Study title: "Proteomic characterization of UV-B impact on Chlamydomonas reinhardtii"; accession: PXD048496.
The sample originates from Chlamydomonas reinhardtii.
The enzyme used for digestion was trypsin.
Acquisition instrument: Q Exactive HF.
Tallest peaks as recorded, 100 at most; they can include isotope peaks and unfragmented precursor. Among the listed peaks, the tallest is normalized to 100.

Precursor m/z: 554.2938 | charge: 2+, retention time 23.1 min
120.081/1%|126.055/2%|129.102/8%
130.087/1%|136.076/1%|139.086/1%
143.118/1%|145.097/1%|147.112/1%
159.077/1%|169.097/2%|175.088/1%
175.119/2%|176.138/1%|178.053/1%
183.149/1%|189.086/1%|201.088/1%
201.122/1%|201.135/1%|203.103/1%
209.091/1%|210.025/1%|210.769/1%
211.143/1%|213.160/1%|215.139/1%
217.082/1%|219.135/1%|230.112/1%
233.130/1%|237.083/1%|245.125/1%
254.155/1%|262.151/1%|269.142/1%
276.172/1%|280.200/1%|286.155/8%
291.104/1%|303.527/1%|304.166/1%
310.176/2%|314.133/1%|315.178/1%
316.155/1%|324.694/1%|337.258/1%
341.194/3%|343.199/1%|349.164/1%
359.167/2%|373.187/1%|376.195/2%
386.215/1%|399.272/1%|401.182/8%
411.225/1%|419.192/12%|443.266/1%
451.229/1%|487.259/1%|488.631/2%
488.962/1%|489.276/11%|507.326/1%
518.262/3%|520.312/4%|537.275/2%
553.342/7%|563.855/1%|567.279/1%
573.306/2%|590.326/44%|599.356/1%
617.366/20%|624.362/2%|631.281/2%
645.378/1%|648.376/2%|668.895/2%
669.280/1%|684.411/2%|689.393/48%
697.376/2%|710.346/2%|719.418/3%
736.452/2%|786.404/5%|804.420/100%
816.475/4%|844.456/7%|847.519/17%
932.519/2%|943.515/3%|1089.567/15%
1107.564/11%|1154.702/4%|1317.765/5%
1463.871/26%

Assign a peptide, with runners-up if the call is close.
* [Formyl]-FKDVTINSR | fairly high

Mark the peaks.
imm. F 120.081
y1 175.119
int(VT) 201.122
int(TI) 215.139
y2-NH3 245.125
y2 262.151
a2 276.172
b2-H2O 286.155
b2 304.166
int(KDV) 343.199
y3-NH3 359.167
y3 376.195
b3-H2O 401.182
b3 419.192
y4 489.276
b4 518.262
y5-NH3 573.306
y5 590.326
y6 689.393
y7-H2O 786.404
y7 804.420
y8 932.519